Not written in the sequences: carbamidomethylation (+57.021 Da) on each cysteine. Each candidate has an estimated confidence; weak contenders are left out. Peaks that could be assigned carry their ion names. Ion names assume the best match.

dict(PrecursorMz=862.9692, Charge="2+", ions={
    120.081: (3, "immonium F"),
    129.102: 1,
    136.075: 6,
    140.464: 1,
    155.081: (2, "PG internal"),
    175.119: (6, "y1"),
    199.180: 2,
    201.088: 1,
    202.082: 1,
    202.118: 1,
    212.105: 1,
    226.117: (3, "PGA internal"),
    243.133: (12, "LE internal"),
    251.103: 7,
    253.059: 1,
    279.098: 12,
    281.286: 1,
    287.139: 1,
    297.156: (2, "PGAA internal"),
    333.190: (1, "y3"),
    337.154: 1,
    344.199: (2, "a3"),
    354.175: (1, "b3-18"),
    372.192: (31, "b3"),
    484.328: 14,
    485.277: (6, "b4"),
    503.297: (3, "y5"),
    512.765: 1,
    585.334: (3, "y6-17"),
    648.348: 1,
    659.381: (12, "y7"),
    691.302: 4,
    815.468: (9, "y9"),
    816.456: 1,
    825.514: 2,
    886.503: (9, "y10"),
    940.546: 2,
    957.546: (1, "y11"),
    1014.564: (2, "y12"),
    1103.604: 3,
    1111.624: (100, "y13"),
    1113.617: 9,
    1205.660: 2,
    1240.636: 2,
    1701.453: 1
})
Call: [Gln->pyro-Glu]-QFLLEPGAAGVGVGIGTR
Est. probability: 99%
Formula: C78H125N21O23
Theoretical neutral mass: 1723.9257 Da
Protein's organism: Trypanosoma brucei
Observed mass: 1723.924 Da

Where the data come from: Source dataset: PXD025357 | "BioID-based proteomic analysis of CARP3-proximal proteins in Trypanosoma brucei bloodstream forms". The sample was taken from Trypanosoma brucei. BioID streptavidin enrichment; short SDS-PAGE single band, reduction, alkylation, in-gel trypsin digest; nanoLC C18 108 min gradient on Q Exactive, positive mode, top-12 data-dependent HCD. Conditions of this sample: material: cells; time: bloodstream form. The peptides result from digestion with trypsin. Instrument | Q Exactive. The software merged each recognised isotope cluster into one peak at charge 1.